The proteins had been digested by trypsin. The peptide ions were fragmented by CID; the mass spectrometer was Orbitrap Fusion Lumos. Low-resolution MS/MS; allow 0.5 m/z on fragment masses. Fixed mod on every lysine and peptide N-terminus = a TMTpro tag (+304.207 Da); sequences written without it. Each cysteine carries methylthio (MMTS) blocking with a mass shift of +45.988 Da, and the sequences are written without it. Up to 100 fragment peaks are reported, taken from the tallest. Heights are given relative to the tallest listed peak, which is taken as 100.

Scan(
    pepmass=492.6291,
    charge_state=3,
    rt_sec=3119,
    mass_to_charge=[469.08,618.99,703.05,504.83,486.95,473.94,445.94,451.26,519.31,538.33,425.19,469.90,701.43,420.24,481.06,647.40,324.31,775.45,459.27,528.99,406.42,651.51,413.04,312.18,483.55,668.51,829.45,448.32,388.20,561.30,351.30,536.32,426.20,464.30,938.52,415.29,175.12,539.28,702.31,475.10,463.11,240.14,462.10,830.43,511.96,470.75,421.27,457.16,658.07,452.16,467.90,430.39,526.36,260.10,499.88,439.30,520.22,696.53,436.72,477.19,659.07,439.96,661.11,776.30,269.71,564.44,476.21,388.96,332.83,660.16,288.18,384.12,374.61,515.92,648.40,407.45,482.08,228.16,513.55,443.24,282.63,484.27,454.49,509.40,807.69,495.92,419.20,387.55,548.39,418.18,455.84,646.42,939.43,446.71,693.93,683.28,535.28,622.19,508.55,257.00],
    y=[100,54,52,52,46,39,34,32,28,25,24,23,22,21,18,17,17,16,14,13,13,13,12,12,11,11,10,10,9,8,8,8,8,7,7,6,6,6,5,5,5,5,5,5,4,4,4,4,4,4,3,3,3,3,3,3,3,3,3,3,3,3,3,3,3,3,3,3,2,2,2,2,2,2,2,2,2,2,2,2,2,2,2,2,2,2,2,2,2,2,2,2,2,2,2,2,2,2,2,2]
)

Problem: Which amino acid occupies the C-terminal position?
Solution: K (lysine).

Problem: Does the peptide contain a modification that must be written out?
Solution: No.

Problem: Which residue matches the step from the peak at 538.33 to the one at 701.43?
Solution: The separation is 163.10, consistent with tyrosine (Y) at residue mass 163.06.

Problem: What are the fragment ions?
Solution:
324.31: b4 2+
351.30: y3 2+
388.20: b5 2+
406.42: y4-H2O 2+ or b1
415.29: y4 2+
451.26: y1
452.16: y1 13C
486.95: p-H2O 3+
519.31: b2
520.22: b2 13C
538.33: y2
539.28: y2 13C
647.40: b4
648.40: b4 13C
701.43: y3
702.31: y3 13C
775.45: b5
776.30: b5 13C
829.45: y4
830.43: y4 13C
938.52: b6
939.43: b6 13C

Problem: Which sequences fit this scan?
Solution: TLAGQYSK
P(correct): 0.98
Not ruled out: nothing close

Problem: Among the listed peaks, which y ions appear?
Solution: y1, y2, y3 and y4.

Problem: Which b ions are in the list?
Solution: b2, b4, b5 and b6.

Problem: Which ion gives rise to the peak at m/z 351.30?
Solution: m/z 351.30 represents y3 2+, namely the last 3 residues (YSK), charge 2+.